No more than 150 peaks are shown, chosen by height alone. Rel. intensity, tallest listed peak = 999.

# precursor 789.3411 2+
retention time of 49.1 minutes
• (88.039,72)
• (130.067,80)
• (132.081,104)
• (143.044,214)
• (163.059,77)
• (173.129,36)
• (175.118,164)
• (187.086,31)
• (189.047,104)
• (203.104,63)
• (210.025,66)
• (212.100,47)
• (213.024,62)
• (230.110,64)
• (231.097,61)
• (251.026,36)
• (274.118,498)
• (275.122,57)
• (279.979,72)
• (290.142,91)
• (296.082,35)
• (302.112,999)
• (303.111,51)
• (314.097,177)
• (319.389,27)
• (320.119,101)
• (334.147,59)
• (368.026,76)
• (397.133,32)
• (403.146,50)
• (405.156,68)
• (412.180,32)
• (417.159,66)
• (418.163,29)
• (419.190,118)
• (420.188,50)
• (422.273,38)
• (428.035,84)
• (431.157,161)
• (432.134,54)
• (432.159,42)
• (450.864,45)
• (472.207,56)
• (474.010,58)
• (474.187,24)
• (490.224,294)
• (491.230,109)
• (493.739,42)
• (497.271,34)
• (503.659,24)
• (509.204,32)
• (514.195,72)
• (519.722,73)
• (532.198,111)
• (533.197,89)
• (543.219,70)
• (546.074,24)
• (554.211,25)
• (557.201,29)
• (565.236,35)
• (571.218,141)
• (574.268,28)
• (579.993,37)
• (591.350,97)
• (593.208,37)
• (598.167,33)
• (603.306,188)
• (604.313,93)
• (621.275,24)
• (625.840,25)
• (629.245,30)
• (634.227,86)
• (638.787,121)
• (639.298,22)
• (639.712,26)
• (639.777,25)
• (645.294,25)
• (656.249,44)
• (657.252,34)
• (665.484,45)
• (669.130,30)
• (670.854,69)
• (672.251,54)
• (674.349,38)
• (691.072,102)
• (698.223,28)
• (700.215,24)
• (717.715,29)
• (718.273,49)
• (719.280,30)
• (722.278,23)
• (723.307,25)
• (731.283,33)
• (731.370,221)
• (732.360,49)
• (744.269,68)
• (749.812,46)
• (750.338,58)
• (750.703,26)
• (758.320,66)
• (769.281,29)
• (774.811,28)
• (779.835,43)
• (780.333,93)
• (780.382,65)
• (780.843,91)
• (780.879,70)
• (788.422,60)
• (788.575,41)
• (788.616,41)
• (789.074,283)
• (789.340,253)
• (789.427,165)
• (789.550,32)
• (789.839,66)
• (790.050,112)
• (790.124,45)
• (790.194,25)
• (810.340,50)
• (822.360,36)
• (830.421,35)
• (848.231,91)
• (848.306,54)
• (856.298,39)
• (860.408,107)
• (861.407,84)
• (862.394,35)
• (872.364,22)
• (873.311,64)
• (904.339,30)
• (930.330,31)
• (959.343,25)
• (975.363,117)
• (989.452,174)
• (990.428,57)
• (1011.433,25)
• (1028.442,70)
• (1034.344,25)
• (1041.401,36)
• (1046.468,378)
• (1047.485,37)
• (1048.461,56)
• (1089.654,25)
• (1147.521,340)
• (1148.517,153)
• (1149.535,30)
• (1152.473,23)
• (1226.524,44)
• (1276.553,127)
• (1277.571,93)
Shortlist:
* DWETGEEGALAEDR	0.99
Modifications: none
Precursor error: +2.2 ppm
Bond coverage: 12 of 13
Protein's organism: Haloferax mediterranei
Precursor neutral mass: 1576.668 Da
Residues whose order the peaks leave open: D1-W2
Fragment assignments: 175.118 [y1], 290.142 [y2], 419.190 [y3], 490.224 [y4], 603.306 [y5], 674.349 [y6], 731.370 [y7], 860.408 [y8], 989.452 [y9], 1046.468 [y10], 1147.521 [y11], 574.268 [y11++], 1276.553 [y12], 638.787 [y12++], 302.112 [b2], 431.157 [b3], 532.198 [b4], 718.273 [b6], 904.339 [b8], 975.363 [b9], 472.207 [y4-H2O], 1028.442 [y10-H2O], 723.307 [y13-NH3++], 514.195 [b4-H2O], 571.218 [b5-H2O], 88.039 [a1], 274.118 [a2], 780.333 [parent-H2O++], 789.340 [parent++], 203.104 [int. ET-CO], 231.097 [int. ET], 417.159 [int. ETGE], 275.122 [a2 13C], 418.163 [int. ETGE 13C], 432.159 [b3 13C], 491.230 [y4 13C], 604.313 [y5 13C], 719.280 [b6 13C], 789.839 [parent++ 13C], 861.407 [y8 13C], 1148.517 [y11 13C]

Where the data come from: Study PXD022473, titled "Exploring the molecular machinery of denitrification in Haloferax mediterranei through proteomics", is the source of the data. Sampled organism(s): Haloferax mediterranei ATCC 33500. Experimental condition: strain: R-4 (ATCC 33500); material: membrane fraction (detergent micelles); genotype: wild type; treatment: anaerobic with 50 mM nitrate (denitrifying); time: 6 days anaerobic incubation; medium: 20% salt water with 0.5% yeast extract; extract: Triton X-100 solubilised membrane proteins; method: reversed-phase peptide LC, positive ESI QTOF, Auto MS/MS. The digestion used trypsin. MS/MS fragmentation: CID.